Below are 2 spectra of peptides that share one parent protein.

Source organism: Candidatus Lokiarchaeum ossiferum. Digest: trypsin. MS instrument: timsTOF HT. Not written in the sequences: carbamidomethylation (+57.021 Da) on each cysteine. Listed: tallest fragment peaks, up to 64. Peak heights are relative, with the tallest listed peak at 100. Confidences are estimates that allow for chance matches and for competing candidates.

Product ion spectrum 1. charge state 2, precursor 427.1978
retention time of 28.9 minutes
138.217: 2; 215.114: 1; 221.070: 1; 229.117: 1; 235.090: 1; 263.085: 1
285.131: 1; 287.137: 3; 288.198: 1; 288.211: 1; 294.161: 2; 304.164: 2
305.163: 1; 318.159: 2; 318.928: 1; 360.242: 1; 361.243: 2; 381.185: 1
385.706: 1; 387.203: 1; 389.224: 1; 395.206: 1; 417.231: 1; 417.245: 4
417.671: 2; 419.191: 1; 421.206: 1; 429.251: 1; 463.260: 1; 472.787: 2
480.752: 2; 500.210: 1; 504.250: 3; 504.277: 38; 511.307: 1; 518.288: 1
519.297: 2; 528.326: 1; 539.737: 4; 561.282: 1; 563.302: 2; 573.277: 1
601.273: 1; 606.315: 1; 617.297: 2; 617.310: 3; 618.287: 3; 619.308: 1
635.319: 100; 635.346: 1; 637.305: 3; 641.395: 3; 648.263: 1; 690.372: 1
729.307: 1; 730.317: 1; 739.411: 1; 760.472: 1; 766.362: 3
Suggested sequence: SMMSLER (0.99)
Assignments:
138.217: 2 (n/a); 215.114: 1 (n/a); 221.070: 1 (n/a); 229.117: 1 (n/a); 235.090: 1 (n/a); 263.085: 1 (n/a)
285.131: 1 (n/a); 287.137: 3 (y2-NH3); 288.198: 1 (n/a); 288.211: 1 (n/a); 294.161: 2 (n/a); 304.164: 2 (y2)
305.163: 1 (n/a); 318.159: 2 (y5++); 318.928: 1 (n/a); 360.242: 1 (n/a); 361.243: 2 (n/a); 381.185: 1 (n/a)
385.706: 1 (n/a); 387.203: 1 (n/a); 389.224: 1 (n/a); 395.206: 1 (n/a); 417.231: 1 (n/a); 417.245: 4 (y3)
417.671: 2 (n/a); 419.191: 1 (n/a); 421.206: 1 (n/a); 429.251: 1 (n/a); 463.260: 1 (n/a); 472.787: 2 (n/a)
480.752: 2 (n/a); 500.210: 1 (n/a); 504.250: 3 (n/a); 504.277: 38 (y4); 511.307: 1 (n/a); 518.288: 1 (n/a)
519.297: 2 (n/a); 528.326: 1 (n/a); 539.737: 4 (n/a); 561.282: 1 (n/a); 563.302: 2 (n/a); 573.277: 1 (n/a)
601.273: 1 (n/a); 606.315: 1 (n/a); 617.297: 2 (n/a); 617.310: 3 (y5-H2O); 618.287: 3 (y5-NH3); 619.308: 1 (n/a)
635.319: 100 (y5); 635.346: 1 (n/a); 637.305: 3 (n/a); 641.395: 3 (n/a); 648.263: 1 (n/a); 690.372: 1 (n/a)
729.307: 1 (n/a); 730.317: 1 (n/a); 739.411: 1 (n/a); 760.472: 1 (n/a); 766.362: 3 (y6)

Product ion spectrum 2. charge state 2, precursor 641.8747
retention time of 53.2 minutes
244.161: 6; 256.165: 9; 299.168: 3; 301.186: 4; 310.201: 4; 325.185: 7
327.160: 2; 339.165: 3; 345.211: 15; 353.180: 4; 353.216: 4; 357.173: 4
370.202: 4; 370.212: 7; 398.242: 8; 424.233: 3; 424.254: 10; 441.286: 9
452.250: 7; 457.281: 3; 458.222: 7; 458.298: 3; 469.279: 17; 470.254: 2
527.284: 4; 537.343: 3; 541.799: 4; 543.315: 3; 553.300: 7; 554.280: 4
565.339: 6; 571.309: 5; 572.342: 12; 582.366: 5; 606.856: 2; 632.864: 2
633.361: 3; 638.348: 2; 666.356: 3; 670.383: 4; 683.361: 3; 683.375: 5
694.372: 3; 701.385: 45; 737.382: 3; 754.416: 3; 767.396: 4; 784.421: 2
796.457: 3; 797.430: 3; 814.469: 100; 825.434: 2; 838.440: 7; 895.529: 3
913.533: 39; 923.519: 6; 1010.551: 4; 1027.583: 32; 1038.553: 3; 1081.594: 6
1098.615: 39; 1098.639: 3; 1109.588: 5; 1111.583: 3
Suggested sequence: ALANVLENLTPK (0.99)
Assignments:
244.161: 6 (n/a); 256.165: 9 (b3); 299.168: 3 (n/a); 301.186: 4 (n/a); 310.201: 4 (n/a); 325.185: 7 (n/a)
327.160: 2 (n/a); 339.165: 3 (n/a); 345.211: 15 (y3); 353.180: 4 (b4-NH3); 353.216: 4 (n/a); 357.173: 4 (n/a)
370.202: 4 (n/a); 370.212: 7 (b4); 398.242: 8 (internal LANV); 424.233: 3 (n/a); 424.254: 10 (n/a); 441.286: 9 (a5)
452.250: 7 (b5-NH3); 457.281: 3 (n/a); 458.222: 7 (internal ENLT); 458.298: 3 (y4); 469.279: 17 (b5); 470.254: 2 (n/a)
527.284: 4 (n/a); 537.343: 3 (n/a); 541.799: 4 (n/a); 543.315: 3 (n/a); 553.300: 7 (n/a); 554.280: 4 (n/a)
565.339: 6 (b6-NH3); 571.309: 5 (n/a); 572.342: 12 (y5); 582.366: 5 (b6); 606.856: 2 (n/a); 632.864: 2 (p-H2O++)
633.361: 3 (p-NH3++); 638.348: 2 (n/a); 666.356: 3 (n/a); 670.383: 4 (n/a); 683.361: 3 (n/a); 683.375: 5 (y6-H2O)
694.372: 3 (b7-NH3); 701.385: 45 (y6); 737.382: 3 (n/a); 754.416: 3 (n/a); 767.396: 4 (n/a); 784.421: 2 (n/a)
796.457: 3 (y7-H2O); 797.430: 3 (y7-NH3); 814.469: 100 (y7); 825.434: 2 (b8); 838.440: 7 (n/a); 895.529: 3 (y8-H2O)
913.533: 39 (y8); 923.519: 6 (n/a); 1010.551: 4 (y9-NH3); 1027.583: 32 (y9); 1038.553: 3 (n/a); 1081.594: 6 (y10-NH3)
1098.615: 39 (y10); 1098.639: 3 (n/a); 1109.588: 5 (n/a); 1111.583: 3 (n/a)

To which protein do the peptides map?
4Fe-4S ferredoxin-type domain-containing protein (NEF87_001208, A0ABY6HN34).

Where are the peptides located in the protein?
ALANVLENLTPK (179-190), SMMSLER (529-535).

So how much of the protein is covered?
19/642 residues (3%).